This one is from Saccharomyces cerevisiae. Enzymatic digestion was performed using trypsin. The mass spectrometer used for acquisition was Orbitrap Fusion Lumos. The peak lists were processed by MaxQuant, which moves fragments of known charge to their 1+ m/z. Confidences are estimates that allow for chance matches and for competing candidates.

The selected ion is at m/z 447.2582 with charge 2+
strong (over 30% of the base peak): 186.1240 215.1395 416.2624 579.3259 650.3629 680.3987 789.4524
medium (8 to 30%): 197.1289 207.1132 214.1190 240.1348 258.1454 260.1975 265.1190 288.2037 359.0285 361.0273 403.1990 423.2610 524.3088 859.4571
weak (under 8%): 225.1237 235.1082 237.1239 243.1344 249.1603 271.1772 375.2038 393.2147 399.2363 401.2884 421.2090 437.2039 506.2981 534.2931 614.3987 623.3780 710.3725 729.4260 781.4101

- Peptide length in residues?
  8 residues in total.

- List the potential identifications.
  #1 NVGVTYLK | 99%

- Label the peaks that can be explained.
  186.1240: a2, 214.1190: b2, 240.1348: int GVT-H2O, 258.1454: int GVT, 260.1975: y2, 421.2090: int GVTY, 423.2610: y3, 506.2981: y4-H2O, 524.3088: y4, 623.3780: y5, 680.3987: y6

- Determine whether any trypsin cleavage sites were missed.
  It has none.